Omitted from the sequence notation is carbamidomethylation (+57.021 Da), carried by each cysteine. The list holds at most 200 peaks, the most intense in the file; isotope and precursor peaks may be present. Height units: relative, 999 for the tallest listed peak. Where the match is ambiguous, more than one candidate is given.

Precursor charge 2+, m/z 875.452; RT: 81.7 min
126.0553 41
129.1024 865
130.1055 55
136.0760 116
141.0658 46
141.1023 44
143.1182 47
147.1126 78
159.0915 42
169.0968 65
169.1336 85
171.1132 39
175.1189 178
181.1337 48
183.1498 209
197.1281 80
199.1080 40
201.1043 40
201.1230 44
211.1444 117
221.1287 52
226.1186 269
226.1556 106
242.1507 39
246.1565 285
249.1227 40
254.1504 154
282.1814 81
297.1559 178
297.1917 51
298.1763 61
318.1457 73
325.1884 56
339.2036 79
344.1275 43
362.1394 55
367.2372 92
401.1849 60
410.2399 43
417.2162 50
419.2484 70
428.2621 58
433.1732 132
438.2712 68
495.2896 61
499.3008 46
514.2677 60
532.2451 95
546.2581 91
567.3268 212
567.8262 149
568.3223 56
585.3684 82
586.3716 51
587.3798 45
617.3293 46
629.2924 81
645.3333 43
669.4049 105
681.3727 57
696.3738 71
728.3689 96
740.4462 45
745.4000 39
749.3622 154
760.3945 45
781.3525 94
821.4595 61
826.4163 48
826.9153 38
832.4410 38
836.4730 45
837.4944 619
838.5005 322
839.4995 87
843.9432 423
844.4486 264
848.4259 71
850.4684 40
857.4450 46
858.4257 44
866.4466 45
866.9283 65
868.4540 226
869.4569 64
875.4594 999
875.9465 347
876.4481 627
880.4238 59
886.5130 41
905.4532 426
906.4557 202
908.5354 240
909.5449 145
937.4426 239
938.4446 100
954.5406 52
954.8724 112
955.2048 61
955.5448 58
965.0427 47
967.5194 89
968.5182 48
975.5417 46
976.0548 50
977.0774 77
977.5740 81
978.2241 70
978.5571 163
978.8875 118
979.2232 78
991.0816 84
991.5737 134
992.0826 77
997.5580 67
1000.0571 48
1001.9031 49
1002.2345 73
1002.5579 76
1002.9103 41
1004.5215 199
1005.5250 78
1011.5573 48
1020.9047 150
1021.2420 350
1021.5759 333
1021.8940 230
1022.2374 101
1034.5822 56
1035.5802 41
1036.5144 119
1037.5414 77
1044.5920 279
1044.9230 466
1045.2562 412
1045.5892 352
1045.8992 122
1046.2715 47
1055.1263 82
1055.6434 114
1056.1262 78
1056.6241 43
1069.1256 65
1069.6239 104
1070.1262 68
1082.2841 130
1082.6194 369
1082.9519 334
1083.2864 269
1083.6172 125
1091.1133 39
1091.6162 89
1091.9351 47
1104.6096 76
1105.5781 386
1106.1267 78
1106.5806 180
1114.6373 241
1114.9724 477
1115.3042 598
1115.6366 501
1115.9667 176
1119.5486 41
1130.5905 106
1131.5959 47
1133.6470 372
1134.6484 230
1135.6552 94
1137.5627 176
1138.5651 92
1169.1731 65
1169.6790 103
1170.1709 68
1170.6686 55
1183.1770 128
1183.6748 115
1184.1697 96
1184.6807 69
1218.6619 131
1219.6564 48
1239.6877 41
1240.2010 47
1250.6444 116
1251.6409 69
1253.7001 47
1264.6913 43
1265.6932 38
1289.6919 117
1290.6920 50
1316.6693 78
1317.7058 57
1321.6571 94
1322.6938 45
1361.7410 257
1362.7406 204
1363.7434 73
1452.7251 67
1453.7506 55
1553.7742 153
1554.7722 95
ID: VPTM[Dioxidation]ALTVGVGTVMDAR
Certainty: 0.90
Alternative assignments: none
Elemental formula: C73H128N20O25S2
Monoisotopic mass: 1748.8801 Da
Cleavages seen: 11 of 16
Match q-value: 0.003
Precursor neutral mass: 1748.889 Da
Order not fixed by the main ion series: V1-P2, G11-D15
Peaks accounted for: 169.1336 a(2), 175.1189 y(1), 197.1281 b(2), 246.1565 y(2), 298.1763 b(3), 532.2451 b(5), 645.3333 b(6), 728.3689 b(7)-H2O, 749.3622 y(7), 848.4259 y(8), 866.4466 parent-H2O^2, 866.9283 parent-NH3^2, 905.4532 y(9), 906.4557 y(9)+i, 1004.5215 y(10), 1005.5250 y(10)+i, 1105.5781 y(11), 1106.5806 y(11)+i, 1218.6619 y(12), 1219.6564 y(12)+i, 1289.6919 y(13), 1290.6920 y(13)+i, 1452.7251 y(14), 1553.7742 y(15), 1554.7722 y(15)+i

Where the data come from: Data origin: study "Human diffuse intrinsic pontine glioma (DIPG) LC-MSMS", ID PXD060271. The sample derives from Homo sapiens. The digestion used trypsin. How were the spectra acquired? On Q Exactive HF, using HCD.